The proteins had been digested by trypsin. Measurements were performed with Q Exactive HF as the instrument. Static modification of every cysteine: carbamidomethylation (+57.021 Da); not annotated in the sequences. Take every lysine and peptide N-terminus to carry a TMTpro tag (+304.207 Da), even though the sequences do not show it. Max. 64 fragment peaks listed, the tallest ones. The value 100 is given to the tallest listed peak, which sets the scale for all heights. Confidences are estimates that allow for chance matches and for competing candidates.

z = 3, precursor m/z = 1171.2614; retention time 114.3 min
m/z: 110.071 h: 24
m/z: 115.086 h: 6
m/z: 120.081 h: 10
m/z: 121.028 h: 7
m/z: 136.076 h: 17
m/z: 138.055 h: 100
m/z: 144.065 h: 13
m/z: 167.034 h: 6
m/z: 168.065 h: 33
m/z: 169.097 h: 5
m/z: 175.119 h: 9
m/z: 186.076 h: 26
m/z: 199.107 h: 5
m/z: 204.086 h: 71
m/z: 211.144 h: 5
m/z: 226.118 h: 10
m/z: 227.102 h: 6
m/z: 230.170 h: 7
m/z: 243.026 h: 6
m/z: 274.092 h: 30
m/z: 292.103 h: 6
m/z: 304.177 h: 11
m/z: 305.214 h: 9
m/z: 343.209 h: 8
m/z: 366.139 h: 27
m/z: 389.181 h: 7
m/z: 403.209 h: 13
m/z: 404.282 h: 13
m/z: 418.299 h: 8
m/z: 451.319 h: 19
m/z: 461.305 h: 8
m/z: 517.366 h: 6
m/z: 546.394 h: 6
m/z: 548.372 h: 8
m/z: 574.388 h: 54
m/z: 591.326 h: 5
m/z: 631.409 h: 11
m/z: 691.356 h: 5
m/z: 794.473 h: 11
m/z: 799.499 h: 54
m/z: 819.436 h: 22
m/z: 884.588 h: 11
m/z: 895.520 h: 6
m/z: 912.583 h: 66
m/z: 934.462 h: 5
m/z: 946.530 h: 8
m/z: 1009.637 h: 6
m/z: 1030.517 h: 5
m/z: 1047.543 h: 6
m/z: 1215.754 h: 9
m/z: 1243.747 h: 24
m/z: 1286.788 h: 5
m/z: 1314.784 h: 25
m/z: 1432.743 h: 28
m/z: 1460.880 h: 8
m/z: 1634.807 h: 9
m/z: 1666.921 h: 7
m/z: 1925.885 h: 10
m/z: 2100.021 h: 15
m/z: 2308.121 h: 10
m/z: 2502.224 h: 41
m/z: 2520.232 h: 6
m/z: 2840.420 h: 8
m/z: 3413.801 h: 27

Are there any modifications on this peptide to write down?
Yes, as follows: phosphorylation on S14.

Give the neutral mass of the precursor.
By the relation M = (m/z − 1.00728) × 3, M is 3510.762 Da.

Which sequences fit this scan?
VGLPQLPPHAPEGS[+79.9663]ISDGTNILDEVTFPAR
ID confidence: 95%
Runners-up: VGLPQLPPHAPEGSIS[+79.9663]DGTNILDEVTFPAR (confidence 5%)
Too few site-determining ions to place the modification firmly.

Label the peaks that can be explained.
imm. H at 110.071 | imm. F at 120.081 | internal AP at 169.097 | y1 at 175.119 | internal PE-CO at 199.107 | internal LP at 211.144 | internal PQ at 226.118 | internal PE at 227.102 | intact tag at 305.214 | y3 at 343.209 | internal PPHA at 403.209 | b1 at 404.282 | b2 at 461.305 | a3 at 546.394 | b3 at 574.388 | y5 at 591.326 | b5 at 799.499 | y7 at 819.436 | a6 at 884.588 | b6 at 912.583 | y8 at 934.462 | b7 at 1009.637 | y9-NH3 at 1030.517 | y9 at 1047.543 | a9 at 1215.754 | b9 at 1243.747 | a10 at 1286.788 | b10 at 1314.784 | y13 at 1432.743 | y15 at 1634.807 | b14-H3PO4 at 1666.921 | y20-H3PO4 at 2100.021 | y22-H3PO4 at 2308.121 | y24-H3PO4 at 2502.224 | y27-H3PO4 at 2840.420

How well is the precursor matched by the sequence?
The deviation from the calculated m/z of 1171.2646 is -2.8 ppm.

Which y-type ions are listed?
y1, y3, y5, y7, y8, y9, y13 and y15.